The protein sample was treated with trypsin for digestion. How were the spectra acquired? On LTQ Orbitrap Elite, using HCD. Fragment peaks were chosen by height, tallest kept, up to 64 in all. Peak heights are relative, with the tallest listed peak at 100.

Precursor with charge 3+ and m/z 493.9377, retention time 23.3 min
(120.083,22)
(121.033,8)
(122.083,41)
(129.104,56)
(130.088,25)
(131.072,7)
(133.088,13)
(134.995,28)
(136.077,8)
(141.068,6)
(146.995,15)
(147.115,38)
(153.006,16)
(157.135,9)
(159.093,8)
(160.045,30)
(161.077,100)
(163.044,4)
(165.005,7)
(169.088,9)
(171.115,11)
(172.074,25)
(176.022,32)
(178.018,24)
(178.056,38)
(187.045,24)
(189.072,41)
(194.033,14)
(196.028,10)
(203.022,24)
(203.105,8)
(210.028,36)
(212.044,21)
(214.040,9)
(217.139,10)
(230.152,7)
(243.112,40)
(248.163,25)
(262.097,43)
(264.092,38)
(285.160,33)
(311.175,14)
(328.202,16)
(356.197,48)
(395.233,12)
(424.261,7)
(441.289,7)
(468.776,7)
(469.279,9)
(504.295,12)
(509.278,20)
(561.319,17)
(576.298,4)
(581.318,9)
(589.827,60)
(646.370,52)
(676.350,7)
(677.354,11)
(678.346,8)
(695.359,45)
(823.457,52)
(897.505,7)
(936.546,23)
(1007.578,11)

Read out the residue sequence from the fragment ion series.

The precursor ion (m/z 493.9377, charge 3+) has a neutral mass of 1478.791 Da.

y ladder, starting at 19.018 for water plus a proton, read from the C-terminus:
y1 147.115: +128.097 = K
y2 248.163: +101.048 = T
y3 395.233: +147.070 = F
y4 509.278: +114.045 = N
y5 695.359: +186.081 = W
y6 823.457: +128.098 = K
y7 936.546: +113.089 = L/I
y8 1007.578: +71.032 = A
Between the last y ion and the whole peptide (MH+): 472.22 = a gap (residues unknown)

So far the sequence reads <gap 472.22>ALKWNFTK, with masses in place of the unread parts. Mass does not tell L from I, so L stands for either.

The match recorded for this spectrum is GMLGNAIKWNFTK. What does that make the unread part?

Gap 472.22 -> GMLGN (472.210)
Total: 1478.770 Da calculated, 1478.791 Da from the precursor.

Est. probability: 90%
Peaks accounted for: 147.115 [y1] | 248.163 [y2] | 395.233 [y3] | 509.278 [y4] | 695.359 [y5] | 823.457 [y6] | 936.546 [y7] | 468.776 [y7 2+] | 1007.578 [y8] | 504.295 [y8 2+] | 561.319 [y9 2+] | 589.827 [y10 2+] | 646.370 [y11 2+] | 189.072 [b2] | 129.104 [y1-H2O] | 130.088 [y1-NH3] | 230.152 [y2-H2O] | 677.354 [y5-H2O] | 581.318 [y10-NH3 2+] | 161.077 [a2] | 171.115 [internal LG] | 172.074 [internal GN] | 243.112 [internal GNA] | 285.160 [internal LGN] | 356.197 [internal LGNA] | 576.298 [internal KWNF] | 120.083 [immonium F] | 159.093 [immonium W]